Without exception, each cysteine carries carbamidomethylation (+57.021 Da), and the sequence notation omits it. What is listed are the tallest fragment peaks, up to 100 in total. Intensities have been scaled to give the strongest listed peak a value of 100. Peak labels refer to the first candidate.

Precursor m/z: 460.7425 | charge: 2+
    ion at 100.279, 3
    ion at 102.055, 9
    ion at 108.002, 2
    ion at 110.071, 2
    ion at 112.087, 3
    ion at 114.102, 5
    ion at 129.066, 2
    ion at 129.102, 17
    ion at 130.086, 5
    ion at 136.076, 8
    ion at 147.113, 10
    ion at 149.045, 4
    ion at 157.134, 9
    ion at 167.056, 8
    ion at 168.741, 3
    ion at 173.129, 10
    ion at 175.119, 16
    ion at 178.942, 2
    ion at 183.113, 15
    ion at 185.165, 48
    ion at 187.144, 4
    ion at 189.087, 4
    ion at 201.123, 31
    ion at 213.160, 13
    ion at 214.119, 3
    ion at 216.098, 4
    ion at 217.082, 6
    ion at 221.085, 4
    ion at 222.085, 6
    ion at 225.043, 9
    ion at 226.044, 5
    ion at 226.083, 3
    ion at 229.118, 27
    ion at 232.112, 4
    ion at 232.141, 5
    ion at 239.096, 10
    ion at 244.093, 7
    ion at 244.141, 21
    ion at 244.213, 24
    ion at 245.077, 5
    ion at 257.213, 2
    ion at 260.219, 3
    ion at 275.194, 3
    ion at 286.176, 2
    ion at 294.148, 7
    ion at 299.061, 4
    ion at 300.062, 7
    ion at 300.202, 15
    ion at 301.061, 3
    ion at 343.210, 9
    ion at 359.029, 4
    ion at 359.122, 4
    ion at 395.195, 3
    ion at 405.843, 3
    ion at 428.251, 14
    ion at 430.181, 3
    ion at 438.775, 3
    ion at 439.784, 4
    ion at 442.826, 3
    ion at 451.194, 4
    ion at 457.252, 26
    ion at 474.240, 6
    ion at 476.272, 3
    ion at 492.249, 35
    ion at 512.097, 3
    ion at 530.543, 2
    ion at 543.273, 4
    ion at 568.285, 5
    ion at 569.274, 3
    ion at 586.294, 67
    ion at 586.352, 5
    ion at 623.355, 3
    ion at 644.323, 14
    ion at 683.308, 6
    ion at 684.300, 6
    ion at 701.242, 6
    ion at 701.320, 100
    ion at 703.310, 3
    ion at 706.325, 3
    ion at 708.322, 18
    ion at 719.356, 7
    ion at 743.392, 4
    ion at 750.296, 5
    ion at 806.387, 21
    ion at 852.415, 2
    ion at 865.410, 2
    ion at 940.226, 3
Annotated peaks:
  147.113 y1 +K
  294.148 y2 +M(+15.99)
  395.195 y3 +T
  492.249 y4 +P
  708.322 y6 +TD
  213.160 b2 +IV
  129.102 y1-H2O
  130.086 y1-NH3
  428.251 y4-CH4SO
  474.240 y4-H2O
  543.273 y5-CH4SO
  644.323 y6-CH4SO
  743.392 y7-CH4SO
  185.165 a2
Suggested sequence: IVTDPTM(+15.99)K, 99%
Mods: oxidation on M7
Species: Entamoeba histolytica

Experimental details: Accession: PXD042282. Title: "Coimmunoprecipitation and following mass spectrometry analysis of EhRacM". Taxonomy: Entamoeba histolytica HM-1:IMSS. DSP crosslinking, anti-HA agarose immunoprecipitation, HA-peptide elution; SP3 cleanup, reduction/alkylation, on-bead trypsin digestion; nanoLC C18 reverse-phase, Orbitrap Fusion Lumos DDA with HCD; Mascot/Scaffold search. Recorded for this sample: strain: HM-1:IMSS; material: trophozoites; genotype: HA-EhRacM overexpression; treatment: DSP crosslinking; medium: BIS medium; extract: anti-HA co-immunoprecipitation eluate. The protease here was trypsin. Data acquired on Orbitrap Fusion Lumos.